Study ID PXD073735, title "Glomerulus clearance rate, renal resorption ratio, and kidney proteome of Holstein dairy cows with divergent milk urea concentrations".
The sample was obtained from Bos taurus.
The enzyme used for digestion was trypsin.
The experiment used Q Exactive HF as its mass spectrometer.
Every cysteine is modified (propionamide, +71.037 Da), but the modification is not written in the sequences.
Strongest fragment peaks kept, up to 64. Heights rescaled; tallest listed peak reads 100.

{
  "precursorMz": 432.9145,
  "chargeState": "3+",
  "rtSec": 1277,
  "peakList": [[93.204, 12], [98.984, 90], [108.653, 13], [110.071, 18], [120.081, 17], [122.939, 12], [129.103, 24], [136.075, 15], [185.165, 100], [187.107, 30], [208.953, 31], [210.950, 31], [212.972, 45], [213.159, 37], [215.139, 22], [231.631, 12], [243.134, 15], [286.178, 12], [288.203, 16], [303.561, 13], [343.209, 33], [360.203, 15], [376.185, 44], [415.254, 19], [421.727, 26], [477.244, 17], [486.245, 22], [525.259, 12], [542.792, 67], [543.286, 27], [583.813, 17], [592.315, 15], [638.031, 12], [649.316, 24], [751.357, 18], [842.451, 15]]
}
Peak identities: {"343.209": "y3 +PRA", "842.451": "y7", "421.727": "y7²⁺", "486.245": "y8²⁺ +E", "542.792": "y9²⁺ +I", "592.315": "y10²⁺ +V", "213.159": "b2 +LV", "477.244": "y8-H2O²⁺", "583.813": "y10-NH3²⁺", "185.165": "a2"}
Interpretation: LVIENQEKPRA
ID confidence: 0.99
Modified residues: none; Precursor mass error: +1.5 ppm; Intensity explained: 37%; From protein: LYR motif-containing protein 4 (LYRM4, Q0VCG0); Species: Bos taurus